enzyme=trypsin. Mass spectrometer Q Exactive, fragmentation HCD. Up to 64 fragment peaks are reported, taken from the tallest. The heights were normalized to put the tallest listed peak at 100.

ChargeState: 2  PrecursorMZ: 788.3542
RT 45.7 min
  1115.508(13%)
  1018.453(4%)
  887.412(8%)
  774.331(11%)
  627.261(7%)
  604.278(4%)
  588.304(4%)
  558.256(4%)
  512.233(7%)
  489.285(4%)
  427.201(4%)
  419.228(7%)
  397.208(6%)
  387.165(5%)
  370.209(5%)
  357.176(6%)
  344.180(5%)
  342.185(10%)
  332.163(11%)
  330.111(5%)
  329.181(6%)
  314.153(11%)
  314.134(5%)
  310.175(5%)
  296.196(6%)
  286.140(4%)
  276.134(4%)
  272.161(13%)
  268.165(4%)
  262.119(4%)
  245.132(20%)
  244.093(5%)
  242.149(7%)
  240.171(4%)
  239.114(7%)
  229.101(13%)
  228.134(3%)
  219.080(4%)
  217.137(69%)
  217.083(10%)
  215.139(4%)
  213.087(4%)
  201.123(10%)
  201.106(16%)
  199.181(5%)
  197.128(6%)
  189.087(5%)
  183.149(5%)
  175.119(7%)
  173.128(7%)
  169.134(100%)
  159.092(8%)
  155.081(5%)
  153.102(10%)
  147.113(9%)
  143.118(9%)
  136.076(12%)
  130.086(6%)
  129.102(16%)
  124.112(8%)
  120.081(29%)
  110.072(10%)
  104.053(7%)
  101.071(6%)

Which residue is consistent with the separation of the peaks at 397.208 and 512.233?
A difference of 115.025 is observed; it matches aspartate (D), residue mass 115.027.

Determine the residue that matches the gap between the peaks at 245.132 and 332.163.
The gap is 87.031, which matches serine (S), residue mass 87.032.

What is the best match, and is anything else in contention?
  LMSEPMLFDDSYK (confident, 99%)

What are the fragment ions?
m/z 147.113: y(1)+
m/z 310.175: y(2)+
m/z 397.208: y(3)+
m/z 512.233: y(4)+
m/z 627.261: y(5)+
m/z 774.331: y(6)+
m/z 887.412: y(7)+
m/z 1018.453: y(8)+
m/z 1115.508: y(9)+
m/z 245.132: b(2)+
m/z 332.163: b(3)+
m/z 558.256: b(5)+
m/z 129.102: y(1)-H2O+
m/z 130.086: y(1)-NH3+
m/z 314.153: b(3)-H2O+
m/z 217.137: a(2)+
m/z 314.134: int SEP
m/z 342.185: int PML
m/z 604.278: int PMLFD
m/z 104.053: imm. M
m/z 120.081: imm. F
m/z 136.076: imm. Y

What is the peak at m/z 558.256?
The signal at m/z 558.256 corresponds to b(5)+, namely the first 5 residues (LMSEP), charge 1+.